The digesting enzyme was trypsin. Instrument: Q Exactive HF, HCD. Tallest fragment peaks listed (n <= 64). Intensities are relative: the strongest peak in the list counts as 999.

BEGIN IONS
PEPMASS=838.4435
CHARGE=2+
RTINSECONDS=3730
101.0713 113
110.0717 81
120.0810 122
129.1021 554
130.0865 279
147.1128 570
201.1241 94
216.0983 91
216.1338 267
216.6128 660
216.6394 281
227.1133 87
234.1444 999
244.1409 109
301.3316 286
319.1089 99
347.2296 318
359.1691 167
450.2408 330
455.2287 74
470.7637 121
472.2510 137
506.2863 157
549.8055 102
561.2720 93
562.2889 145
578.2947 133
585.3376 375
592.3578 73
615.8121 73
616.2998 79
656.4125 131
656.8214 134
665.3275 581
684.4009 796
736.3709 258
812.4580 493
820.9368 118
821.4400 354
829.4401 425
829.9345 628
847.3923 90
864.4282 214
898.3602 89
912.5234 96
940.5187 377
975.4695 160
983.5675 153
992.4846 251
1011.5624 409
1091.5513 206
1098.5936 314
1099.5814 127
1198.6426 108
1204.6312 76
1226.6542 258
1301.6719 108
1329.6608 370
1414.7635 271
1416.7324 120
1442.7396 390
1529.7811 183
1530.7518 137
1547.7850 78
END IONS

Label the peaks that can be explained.
101.07 is imm Q; 129.10 is y1-H2O; 130.09 is y1-NH3; 147.11 is y1; 201.12 is internal-LS; 216.10 is internal-SQ; 216.13 is y2-H2O; 227.11 is b2-NH3; 234.14 is y2; 244.14 is b2; 319.11 is internal-SQC; 347.23 is y3; 359.17 is b3; 450.24 is y4; 455.23 is b4-NH3; 470.76 is b8^2; 472.25 is b4; 506.29 is b9^2; 549.81 is b10^2; 561.27 is y5-NH3; 578.29 is y5; 585.34 is b5; 656.41 is a6; 656.82 is b12-NH3^2; 665.33 is y6; 684.40 is b6; 736.37 is y7; 812.46 is b7; 829.44 is p-H2O^2; 829.93 is p-NH3^2; 847.39 is y8-NH3; 864.43 is y8; 912.52 is a8; 940.52 is b8; 975.47 is y9-NH3; 983.57 is a9; 992.48 is y9; 1011.56 is b9; 1091.55 is y10; 1098.59 is b10; 1204.63 is y11; 1226.65 is b11; 1301.67 is a12; 1329.66 is b12; 1414.76 is y13-H2O; 1442.74 is b13; 1529.78 is b14

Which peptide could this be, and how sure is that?
SRDLLVQQASQCLSK (0.99)

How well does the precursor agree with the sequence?
Computed m/z 838.4434, giving +0.1 ppm error.

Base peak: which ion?
The signal at m/z 234.1444 is annotated y2: the last 2 residues (SK), charge 1+.